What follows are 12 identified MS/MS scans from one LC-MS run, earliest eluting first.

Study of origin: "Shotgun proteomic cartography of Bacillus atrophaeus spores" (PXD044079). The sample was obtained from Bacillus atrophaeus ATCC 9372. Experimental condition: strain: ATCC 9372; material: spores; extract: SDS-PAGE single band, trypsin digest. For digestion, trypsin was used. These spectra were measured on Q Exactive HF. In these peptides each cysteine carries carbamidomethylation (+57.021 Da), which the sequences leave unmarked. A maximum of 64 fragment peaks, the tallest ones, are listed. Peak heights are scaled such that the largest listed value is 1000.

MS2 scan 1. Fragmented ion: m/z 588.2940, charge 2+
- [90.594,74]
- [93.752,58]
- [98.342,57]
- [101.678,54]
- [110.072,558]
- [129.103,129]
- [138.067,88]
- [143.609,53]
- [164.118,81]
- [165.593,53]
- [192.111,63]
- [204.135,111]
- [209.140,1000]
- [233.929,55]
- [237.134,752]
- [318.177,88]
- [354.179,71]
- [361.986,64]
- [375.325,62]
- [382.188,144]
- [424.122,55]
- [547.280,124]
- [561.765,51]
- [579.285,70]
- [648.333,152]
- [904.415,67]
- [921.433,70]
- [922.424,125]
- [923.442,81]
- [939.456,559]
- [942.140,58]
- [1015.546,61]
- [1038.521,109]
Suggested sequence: HVYQTGTANGK
Match probability: 99%
From protein: Malonate-semialdehyde dehydrogenase (iolA, A0ABN3Z6U2) | Order not fixed by the main ion series: Y3-Q4, G6-A8, G10-K11
Ions assigned: 204.135: y2; 318.177: y3; 547.280: y6; 648.333: y7; 939.456: y9; 1038.521: y10; 237.134: b2; 129.103: y1-H2O; 922.424: y9-NH3; 382.188: b3-H2O; 209.140: a2; 579.285: parent-H2O++; 110.072: immonium H

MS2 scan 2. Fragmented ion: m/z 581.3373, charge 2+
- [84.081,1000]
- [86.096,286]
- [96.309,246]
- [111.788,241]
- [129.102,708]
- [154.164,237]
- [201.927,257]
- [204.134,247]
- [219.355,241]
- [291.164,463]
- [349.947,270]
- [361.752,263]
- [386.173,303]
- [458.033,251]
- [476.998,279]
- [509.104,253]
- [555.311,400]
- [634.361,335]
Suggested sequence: KGDKVMVISGK
Match probability: 90%
From protein: Large ribosomal subunit protein uL24 (rplX, A0ABM5M3N0) | Order not fixed by the main ion series: K1-V5, M6-I8, G10-K11
Ions assigned: 204.134: y2; 291.164: y3; 634.361: y6; 129.102: y1-H2O; 84.081: immonium K-NH3; 86.096: immonium L/I

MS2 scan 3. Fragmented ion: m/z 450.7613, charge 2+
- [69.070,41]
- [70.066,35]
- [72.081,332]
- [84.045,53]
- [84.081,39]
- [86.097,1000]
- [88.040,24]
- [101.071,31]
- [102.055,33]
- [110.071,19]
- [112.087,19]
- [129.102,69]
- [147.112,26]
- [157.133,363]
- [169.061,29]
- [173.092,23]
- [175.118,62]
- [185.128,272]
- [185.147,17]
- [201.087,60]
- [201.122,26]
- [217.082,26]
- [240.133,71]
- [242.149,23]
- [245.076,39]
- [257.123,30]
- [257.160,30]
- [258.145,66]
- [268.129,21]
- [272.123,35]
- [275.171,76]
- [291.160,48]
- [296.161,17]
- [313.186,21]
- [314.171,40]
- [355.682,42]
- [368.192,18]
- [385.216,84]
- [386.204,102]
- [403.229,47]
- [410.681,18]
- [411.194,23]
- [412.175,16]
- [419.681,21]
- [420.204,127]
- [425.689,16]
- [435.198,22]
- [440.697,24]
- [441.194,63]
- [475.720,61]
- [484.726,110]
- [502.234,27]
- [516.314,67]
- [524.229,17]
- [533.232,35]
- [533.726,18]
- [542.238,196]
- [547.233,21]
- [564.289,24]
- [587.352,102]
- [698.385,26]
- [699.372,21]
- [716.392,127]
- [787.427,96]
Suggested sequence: IAEAIQQK
Match probability: 99%
From protein: Dipeptide ABC transporter (Dipeptide-binding lipoprotein) (BATR1942_04165, A0ABM5LVM4) | Order not fixed by the main ion series: none
Ions assigned: 147.112: y1; 275.171: y2; 403.229: y3; 516.314: y4; 587.352: y5; 716.392: y6; 787.427: y7; 185.128: b2; 314.171: b3; 129.102: y1-H2O; 257.160: y2-H2O; 258.145: y2-NH3; 386.204: y3-NH3; 698.385: y6-H2O; 699.372: y6-NH3; 385.216: y7-H2O++; 296.161: b3-H2O; 157.133: a2; 173.092: int. AE-CO; 201.087: int. AE; 242.149: int. IQ; 257.123: int. QQ; 272.123: int. AEA; 313.186: int. AIQ; 84.045: immonium E-H2O; 84.081: immonium K-NH3; 86.097: immonium L/I; 101.071: immonium Q; 102.055: immonium E

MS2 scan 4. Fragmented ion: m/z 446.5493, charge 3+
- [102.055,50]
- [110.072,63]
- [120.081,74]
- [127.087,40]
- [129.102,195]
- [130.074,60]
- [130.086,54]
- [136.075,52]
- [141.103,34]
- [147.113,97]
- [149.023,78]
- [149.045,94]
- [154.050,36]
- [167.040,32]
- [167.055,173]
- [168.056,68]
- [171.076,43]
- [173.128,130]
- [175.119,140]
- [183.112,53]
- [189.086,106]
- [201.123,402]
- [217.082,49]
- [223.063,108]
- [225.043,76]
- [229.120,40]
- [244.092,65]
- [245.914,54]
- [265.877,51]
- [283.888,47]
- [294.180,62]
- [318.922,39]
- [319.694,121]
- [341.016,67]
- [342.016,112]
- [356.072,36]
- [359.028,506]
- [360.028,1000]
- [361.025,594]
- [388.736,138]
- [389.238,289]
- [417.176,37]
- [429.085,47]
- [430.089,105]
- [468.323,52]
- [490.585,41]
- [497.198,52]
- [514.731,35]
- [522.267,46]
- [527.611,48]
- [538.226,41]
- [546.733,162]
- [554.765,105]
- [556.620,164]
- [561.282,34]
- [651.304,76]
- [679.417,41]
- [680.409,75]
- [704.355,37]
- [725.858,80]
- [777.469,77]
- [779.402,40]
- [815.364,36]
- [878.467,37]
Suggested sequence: SENEVKEAFER
Match probability: 90%
From protein: Pyruvate carboxylase (BATR1942_05205, A0ABM5LVT0) | Order not fixed by the main ion series: S1-E2, N3-E4, A8-E10
Ions assigned: 175.119: y1; 522.267: y4; 651.304: y5; 779.402: y6; 878.467: y7; 561.282: y9++; 217.082: b2; 189.086: a2; 102.055: immonium E; 120.081: immonium F

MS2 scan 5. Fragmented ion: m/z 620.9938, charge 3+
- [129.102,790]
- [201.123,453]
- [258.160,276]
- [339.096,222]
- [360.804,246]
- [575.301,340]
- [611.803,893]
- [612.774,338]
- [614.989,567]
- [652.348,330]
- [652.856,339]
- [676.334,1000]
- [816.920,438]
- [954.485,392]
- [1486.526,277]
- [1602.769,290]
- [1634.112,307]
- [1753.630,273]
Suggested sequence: EVDTLKEELKTSQGQR
Match probability: 90%
From protein: DNA-directed RNA polymerase subunit beta' (rpoC, A0ABM5M3F4) | Order not fixed by the main ion series: E1-V2, D3-L5, K6-K10, S12-R16
Ions assigned: 575.301: y5; 676.334: y6; 652.348: y11++; 816.920: y14++; 201.123: a2; 614.989: parent-H2O+++

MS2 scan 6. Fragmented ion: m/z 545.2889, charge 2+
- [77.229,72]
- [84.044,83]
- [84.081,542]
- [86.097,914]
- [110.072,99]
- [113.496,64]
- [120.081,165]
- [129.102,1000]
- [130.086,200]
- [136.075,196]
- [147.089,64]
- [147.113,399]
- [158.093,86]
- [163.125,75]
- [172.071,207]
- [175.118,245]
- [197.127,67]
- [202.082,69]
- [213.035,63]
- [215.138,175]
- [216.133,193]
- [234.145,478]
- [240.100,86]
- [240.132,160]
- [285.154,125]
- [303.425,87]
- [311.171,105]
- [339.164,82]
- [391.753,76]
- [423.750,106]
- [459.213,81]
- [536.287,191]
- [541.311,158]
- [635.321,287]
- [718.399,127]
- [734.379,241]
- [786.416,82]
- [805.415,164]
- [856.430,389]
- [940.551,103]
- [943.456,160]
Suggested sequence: GNLAVAMATGGK
Match probability: 90%
From protein: YshE (BATR1942_12045, A0ABM5LZU0) | Order not fixed by the main ion series: G1-N2, A6-G11
Ions assigned: 147.113: y1; 635.321: y7; 734.379: y8; 805.415: y9; 172.071: b2; 285.154: b3; 943.456: b11; 129.102: y1-H2O; 130.086: y1-NH3; 339.164: b4-NH3; 536.287: parent-H2O++; 84.081: immonium K-NH3; 86.097: immonium L/I

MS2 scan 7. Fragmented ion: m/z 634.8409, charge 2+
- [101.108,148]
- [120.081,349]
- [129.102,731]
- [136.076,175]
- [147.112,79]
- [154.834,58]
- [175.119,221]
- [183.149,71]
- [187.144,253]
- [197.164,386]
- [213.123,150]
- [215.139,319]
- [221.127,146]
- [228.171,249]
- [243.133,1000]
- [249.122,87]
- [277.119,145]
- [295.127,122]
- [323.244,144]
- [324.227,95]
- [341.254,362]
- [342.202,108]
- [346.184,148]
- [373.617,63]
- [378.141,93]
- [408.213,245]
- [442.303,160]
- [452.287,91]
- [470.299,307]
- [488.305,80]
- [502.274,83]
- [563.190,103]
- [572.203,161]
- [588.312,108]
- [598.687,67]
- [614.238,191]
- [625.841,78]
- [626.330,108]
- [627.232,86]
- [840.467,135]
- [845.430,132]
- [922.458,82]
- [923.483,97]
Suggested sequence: FTYIRLENGR
Match probability: 90%
From protein: Transporter (BATR1942_10315, A0ABM5LYM9) | Order not fixed by the main ion series: F1-T2, Y3-R5, L6-E7, N8-G9
Ions assigned: 175.119: y1; 346.184: y3; 588.312: y5; 249.122: b2; 840.467: y7-NH3; 502.274: y8-NH3++; 221.127: a2; 625.841: parent-H2O++; 626.330: parent-NH3++; 120.081: immonium F; 136.076: immonium Y

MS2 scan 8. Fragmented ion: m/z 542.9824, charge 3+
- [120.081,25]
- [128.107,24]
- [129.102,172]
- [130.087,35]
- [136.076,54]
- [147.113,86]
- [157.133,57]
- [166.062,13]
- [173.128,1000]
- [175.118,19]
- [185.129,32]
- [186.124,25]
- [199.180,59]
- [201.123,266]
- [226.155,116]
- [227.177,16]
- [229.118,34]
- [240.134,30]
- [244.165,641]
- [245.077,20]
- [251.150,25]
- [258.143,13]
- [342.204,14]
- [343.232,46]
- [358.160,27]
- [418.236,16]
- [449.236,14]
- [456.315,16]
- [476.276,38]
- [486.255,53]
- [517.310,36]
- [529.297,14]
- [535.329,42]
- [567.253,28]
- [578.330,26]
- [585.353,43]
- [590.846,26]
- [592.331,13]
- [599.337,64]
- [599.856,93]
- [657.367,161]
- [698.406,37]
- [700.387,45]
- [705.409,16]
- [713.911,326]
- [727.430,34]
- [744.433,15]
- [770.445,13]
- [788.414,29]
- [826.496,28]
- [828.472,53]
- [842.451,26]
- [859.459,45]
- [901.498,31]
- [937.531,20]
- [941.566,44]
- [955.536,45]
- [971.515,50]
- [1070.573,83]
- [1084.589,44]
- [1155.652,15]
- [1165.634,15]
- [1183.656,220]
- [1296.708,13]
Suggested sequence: SLLDEKLKDEIVPK
Match probability: 99%
From protein: ATP-dependent protease ATPase subunit HslU (hslU, A0ABM5LW89) | Order not fixed by the main ion series: none
Ions assigned: 147.113: y1; 244.165: y2; 343.232: y3; 456.315: y4; 585.353: y5; 700.387: y6; 828.472: y7; 941.566: y8; 535.329: y9++; 599.856: y10++; 657.367: y11++; 713.911: y12++; 476.276: y12+++; 770.445: y13++; 201.123: b2; 129.102: y1-H2O; 130.087: y1-NH3; 226.155: y2-H2O; 590.846: y10-H2O++; 1296.708: y11-NH3; 173.128: a2; 229.118: int. LD; 240.134: int. EK-H2O; 245.077: int. DE; 258.143: int. EK; 342.204: int. LLD; 358.160: int. LDE; 486.255: int. LDEK

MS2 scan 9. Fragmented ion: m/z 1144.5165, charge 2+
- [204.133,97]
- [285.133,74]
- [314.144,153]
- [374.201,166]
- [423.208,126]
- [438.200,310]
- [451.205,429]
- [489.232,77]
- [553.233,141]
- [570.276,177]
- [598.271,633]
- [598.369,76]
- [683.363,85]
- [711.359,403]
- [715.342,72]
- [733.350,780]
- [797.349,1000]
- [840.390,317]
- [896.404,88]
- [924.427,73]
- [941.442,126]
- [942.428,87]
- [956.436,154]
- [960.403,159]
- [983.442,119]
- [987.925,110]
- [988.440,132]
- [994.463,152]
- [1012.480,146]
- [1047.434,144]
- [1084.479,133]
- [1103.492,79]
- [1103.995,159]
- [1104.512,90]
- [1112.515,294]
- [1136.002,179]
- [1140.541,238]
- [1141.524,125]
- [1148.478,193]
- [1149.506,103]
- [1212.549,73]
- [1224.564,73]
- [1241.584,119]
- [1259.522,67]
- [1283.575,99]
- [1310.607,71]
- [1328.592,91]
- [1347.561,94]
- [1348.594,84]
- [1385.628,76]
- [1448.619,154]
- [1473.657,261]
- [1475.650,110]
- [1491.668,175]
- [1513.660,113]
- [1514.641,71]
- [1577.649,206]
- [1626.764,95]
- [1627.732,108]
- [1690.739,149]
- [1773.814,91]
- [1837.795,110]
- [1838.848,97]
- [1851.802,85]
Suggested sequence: NAQHFIETAQTSYPFDSM[Oxidation]GK
Match probability: 99%
From protein: Manganese (Mn) catalase (BATR1942_04810, A0ABM5LVJ7) | Order not fixed by the main ion series: N1-Q3, P14-F15, S17-M18, G19-K20
Ions assigned: 204.133: y2; 438.200: y4; 553.233: y5; 797.349: y7; 960.403: y8; 1047.434: y9; 1148.478: y10; 1347.561: y12; 1448.619: y13; 1577.649: y14; 1690.739: y15; 1837.795: y16; 987.925: y17++; 314.144: b3; 451.205: b4; 598.271: b5; 711.359: b6; 840.390: b7; 941.442: b8; 1012.480: b9; 1140.541: b10; 1241.584: b11; 1328.592: b12; 1491.668: b13; 374.201: y4-CH4SO; 733.350: y7-CH4SO; 896.404: y8-CH4SO; 983.442: y9-CH4SO; 1212.549: y11-CH4SO; 1259.522: y11-NH3; 1283.575: y12-CH4SO; 1626.764: y15-CH4SO; 1773.814: y16-CH4SO; 924.427: b8-NH3; 994.463: b9-H2O; 1224.564: b11-NH3; 1310.607: b12-H2O; 1473.657: b13-H2O; 423.208: a4; 570.276: a5; 683.363: a6; 1112.515: parent-CH4SO++; 1136.002: parent-NH3++; 285.133: int. HF

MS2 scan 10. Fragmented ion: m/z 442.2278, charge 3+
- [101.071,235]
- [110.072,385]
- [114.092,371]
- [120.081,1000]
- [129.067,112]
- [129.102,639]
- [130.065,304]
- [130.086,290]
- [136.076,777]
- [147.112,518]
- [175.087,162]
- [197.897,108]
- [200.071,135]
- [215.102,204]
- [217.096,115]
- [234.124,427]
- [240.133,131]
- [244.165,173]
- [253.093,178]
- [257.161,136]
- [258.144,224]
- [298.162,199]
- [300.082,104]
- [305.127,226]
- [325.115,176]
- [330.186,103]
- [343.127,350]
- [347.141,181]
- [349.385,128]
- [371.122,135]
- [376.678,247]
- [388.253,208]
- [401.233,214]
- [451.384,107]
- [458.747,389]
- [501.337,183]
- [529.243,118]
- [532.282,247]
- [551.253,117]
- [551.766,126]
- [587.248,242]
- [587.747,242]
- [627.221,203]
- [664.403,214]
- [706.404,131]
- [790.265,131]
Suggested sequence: NFFDHYLLQK
Match probability: 99%
From protein: Choline esterase (BATR1942_07105, A0ABM5LX36) | Order not fixed by the main ion series: N1-F2, L8-Q9
Ions assigned: 147.112: y1; 388.253: y3; 501.337: y4; 664.403: y5; 401.233: y6++; 458.747: y7++; 532.282: y8++; 129.102: y1-H2O; 130.086: y1-NH3; 257.161: y2-H2O; 258.144: y2-NH3; 234.124: a2; 253.093: int. DH; 529.243: int. DHYL; 101.071: immonium Q; 110.072: immonium H; 120.081: immonium F; 136.076: immonium Y

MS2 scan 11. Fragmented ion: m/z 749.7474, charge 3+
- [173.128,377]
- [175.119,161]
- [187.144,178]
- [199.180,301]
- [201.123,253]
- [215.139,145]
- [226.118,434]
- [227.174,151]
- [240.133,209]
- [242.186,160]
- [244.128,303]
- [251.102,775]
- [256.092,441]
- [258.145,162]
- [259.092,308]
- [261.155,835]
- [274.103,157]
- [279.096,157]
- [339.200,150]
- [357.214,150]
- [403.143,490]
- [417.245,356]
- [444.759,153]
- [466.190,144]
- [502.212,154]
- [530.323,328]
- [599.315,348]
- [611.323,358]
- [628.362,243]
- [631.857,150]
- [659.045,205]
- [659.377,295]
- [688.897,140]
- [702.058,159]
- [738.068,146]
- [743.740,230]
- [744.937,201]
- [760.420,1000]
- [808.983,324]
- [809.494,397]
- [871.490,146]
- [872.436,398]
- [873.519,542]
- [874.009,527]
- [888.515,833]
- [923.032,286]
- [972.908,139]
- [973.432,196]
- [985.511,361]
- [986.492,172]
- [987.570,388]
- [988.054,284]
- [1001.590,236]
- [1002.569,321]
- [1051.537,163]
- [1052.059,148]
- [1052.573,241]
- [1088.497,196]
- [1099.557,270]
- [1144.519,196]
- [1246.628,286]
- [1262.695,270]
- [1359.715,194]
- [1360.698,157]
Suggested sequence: GSEEVEKLINFLKTELGVNK
Match probability: 99%
From protein: Isocitrate dehydrogenase [NADP] (BATR1942_12350, A0ABM5M049) | Order not fixed by the main ion series: G1-E3, G17-V18, N19-K20
Ions assigned: 261.155: y2; 417.245: y4; 530.323: y5; 659.377: y6; 760.420: y7; 888.515: y8; 444.759: y8++; 1001.590: y9; 1262.695: y11; 631.857: y11++; 744.937: y13++; 808.983: y14++; 873.519: y15++; 923.032: y16++; 987.570: y17++; 274.103: b3; 403.143: b4; 502.212: b5; 872.436: b8; 985.511: b9; 1099.557: b10; 1246.628: b11; 1359.715: b12; 244.128: y2-NH3; 871.490: y8-NH3; 256.092: b3-H2O; 743.740: parent-H2O+++; 199.180: int. LI-CO; 227.174: int. LI; 240.133: int. EK-H2O; 242.186: int. KL; 258.145: int. EK; 259.092: int. EE; 339.200: int. VEK-H2O; 357.214: int. VEK

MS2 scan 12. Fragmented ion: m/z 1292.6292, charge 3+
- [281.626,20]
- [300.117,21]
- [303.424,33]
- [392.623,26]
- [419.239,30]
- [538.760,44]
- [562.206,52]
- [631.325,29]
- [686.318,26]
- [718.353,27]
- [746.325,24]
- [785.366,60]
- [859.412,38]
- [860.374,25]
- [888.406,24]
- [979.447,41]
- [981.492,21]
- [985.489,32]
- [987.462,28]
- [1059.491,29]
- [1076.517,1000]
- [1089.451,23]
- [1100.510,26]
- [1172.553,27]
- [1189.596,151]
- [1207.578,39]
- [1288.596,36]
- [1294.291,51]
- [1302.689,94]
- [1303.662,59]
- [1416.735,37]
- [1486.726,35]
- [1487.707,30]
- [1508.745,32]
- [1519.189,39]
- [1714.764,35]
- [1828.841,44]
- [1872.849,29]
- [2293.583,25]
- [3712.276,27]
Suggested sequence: GKQGDAEVTVDASIDEVNPSDFDALLIPGGFSPDMLR
Match probability: 90%
From protein: YfkM (BATR1942_01500, A0ABM5LTU7) | Order not fixed by the main ion series: G1-E7, T9-V10, A12-D15, E16-N18, P19-L25, G29-F31, P33-D34, M35-R37
Ions assigned: 419.239: y3; 631.325: y5; 718.353: y6; 979.447: y9; 1076.517: y10; 538.760: y10++; 1189.596: y11; 1302.689: y12; 686.318: b7; 785.366: b8; 985.489: b10; 1100.510: b11; 1486.726: b15; 1828.841: b18; 1059.491: y10-NH3; 1172.553: y11-NH3; 300.117: int. PSD